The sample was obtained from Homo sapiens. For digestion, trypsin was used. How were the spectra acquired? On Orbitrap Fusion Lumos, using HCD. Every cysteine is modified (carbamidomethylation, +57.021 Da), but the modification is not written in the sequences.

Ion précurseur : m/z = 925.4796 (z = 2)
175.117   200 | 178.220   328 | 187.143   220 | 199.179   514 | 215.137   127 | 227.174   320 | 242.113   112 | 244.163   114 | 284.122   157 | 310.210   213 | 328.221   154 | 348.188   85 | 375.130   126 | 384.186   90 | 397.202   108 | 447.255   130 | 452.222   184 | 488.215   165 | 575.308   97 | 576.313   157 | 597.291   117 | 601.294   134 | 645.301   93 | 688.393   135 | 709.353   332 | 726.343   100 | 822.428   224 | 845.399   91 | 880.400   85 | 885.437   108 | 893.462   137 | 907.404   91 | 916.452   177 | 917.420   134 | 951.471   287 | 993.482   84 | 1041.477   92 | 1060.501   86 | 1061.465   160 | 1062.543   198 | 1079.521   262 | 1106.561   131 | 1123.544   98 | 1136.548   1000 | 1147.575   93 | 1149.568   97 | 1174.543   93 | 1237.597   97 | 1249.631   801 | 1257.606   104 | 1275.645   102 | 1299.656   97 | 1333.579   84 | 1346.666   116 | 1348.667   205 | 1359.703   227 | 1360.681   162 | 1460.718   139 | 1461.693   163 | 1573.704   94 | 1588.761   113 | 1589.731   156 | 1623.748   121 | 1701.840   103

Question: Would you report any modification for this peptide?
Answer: No modifications to list.

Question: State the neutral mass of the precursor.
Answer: First m/z − 1.00728, then × 2: 1848.945 Da.

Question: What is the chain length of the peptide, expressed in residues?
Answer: 16 residues.

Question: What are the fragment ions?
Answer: 1136.548 -> y10 | 1249.631 -> y11 | 199.179 -> a2 | 709.353 -> y6 | 227.174 -> b2 | 951.471 -> y8 | 1079.521 -> y9 | 822.428 -> y7 | 175.117 -> y1 | 452.222 -> y3 | 916.452 -> precursor-18(2+) | 488.215 -> int. LDCV | 601.294 -> b5 | 375.130 -> int. DCV | 1623.748 -> y14 | 1299.656 -> b12

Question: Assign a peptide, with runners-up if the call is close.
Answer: LLDCVLGQEIGTVYNR [99%]

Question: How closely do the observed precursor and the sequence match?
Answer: Computed m/z 925.4775, giving +2.3 ppm error.

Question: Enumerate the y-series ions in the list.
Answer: y1, y3, y6, y7, y8, y9, y10, y11 and y14.